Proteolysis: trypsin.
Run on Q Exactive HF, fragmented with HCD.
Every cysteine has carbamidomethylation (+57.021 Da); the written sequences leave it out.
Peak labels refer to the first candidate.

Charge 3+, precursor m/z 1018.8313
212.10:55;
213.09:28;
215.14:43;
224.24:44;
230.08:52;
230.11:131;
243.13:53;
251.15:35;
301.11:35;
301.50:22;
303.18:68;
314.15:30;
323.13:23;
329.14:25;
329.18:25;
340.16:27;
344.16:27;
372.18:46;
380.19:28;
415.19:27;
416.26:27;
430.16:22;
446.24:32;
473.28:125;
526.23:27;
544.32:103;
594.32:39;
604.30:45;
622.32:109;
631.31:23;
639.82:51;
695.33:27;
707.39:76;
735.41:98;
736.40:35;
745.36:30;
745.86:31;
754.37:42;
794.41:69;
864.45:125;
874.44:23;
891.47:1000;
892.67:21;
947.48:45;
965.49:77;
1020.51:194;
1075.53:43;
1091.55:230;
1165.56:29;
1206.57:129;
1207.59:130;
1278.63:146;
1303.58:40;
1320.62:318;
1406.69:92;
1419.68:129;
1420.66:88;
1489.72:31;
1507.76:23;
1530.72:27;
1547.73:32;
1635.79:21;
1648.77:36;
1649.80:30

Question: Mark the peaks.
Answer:
internal TQ-H2O	212.10
a2	215.14
internal ND	230.08
internal TQ	230.11
b2	243.13
internal LH	251.15
internal NDA	301.11
y3	303.18
internal QNA	314.15
internal VND	329.14
internal TQV	329.18
internal TQN	344.16
b3	372.18
internal ELH	380.19
internal TQNA	415.19
y4	416.26
internal NDAE	430.16
y9++	446.24
y5	473.28
y6	544.32
a5	594.32
b10++	604.30
b5	622.32
b11-NH3++	631.31
b11++	639.82
b12-NH3++	695.33
y7	707.39
b6	735.41
b13-H2O++	745.36
b13-NH3++	745.86
b13++	754.37
y8	794.41
b7	864.45
y9-NH3	874.44
y9	891.47
b8-H2O	947.48
b8	965.49
y10	1020.51
b9-H2O	1075.53
y11	1091.55
b21-H2O++	1165.56
y12	1206.57
b10	1207.59
b11	1278.63
y13-NH3	1303.58
y13	1320.62
b12	1406.69
y14	1419.68
b13-H2O	1489.72
b13	1507.76
y15-NH3	1530.72
y15	1547.73
b14	1635.79
y16	1648.77

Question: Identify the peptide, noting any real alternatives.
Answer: IEELHLETQNAQTQVNDAEPSYAGLGAR
How sure: near certain

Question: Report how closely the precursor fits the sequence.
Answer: Theoretical m/z = 1018.8303, thus error = +1.0 ppm.

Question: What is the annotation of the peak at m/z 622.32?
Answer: At m/z 622.32 the ion is b5, which denotes the first 5 residues (IEELH), charge 1+.

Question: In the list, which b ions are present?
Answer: b2, b3, b5, b6, b7, b8, b10, b11, b12, b13 and b14.